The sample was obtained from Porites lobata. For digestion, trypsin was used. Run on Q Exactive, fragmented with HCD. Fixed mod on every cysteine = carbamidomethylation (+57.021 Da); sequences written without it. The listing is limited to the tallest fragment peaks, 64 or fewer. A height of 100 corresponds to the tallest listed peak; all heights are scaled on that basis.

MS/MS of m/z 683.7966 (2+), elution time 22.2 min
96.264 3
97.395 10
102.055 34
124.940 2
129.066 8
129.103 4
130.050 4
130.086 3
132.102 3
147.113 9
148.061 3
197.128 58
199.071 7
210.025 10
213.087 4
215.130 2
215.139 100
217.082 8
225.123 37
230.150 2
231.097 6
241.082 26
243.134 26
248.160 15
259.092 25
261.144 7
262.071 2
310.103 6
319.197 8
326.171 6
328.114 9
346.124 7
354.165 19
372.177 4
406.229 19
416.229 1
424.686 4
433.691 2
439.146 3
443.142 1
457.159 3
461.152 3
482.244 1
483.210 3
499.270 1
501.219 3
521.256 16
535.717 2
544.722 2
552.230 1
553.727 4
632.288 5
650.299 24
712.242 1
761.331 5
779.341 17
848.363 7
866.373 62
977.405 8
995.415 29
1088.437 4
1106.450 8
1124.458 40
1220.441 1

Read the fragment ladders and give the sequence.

A precursor at m/z 683.7966 with charge 2+ means a neutral mass of 1365.579 Da.

Here is the y series, read from the C-terminus and starting from water plus a proton (19.018):
y1 147.113: +128.095 = K
y2 248.160: +101.047 = T
y3 319.197: +71.037 = A
y4 406.229: +87.032 = S
y5 521.256: +115.027 = D
y6 650.299: +129.043 = E
y7 779.341: +129.042 = E
y8 866.373: +87.032 = S
y9 995.415: +129.042 = E
y10 1124.458: +129.043 = E
From the last y ion to the intact peptide (MH+): 242.13 = a gap that could be E + L/I, or K + N

b ladder, read from the N-terminal end, beginning with a proton (1.007):
b2 243.134: +242.127 = a gap that could be E + L/I, or K + N
b3 372.177: +129.043 = E
b4 501.219: +129.042 = E

Reading, N- to C-terminus: [gap 242.127]EESEEDSATK (unresolved stretches are given as masses).

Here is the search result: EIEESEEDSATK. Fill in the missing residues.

The gap of 242.127 is EI, calculated 242.127.
The peptide's calculated mass is 1365.578 Da.

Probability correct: 99%
Fragment annotation:
  102.055 a1
  129.103 y1-H2O
  130.086 y1-NH3
  147.113 y1
  199.071 int ES-H2O
  215.139 a2
  217.082 int ES
  225.123 b2-H2O
  230.150 y2-H2O
  231.097 int EE-CO
  241.082 int EE-H2O
  243.134 b2
  248.160 y2
  259.092 int EE
  319.197 y3
  328.114 int EES-H2O
  346.124 int EES
  354.165 b3-H2O
  372.177 b3
  406.229 y4
  424.686 y8-H2O^2+
  433.691 y8^2+
  461.152 int SEED
  483.210 b4-H2O
  501.219 b4
  521.256 y5
  553.727 y10-H2O^2+
  632.288 y6-H2O
  650.299 y6
  761.331 y7-H2O
  779.341 y7
  848.363 y8-H2O
  866.373 y8
  977.405 y9-H2O
  995.415 y9
  1106.450 y10-H2O
  1124.458 y10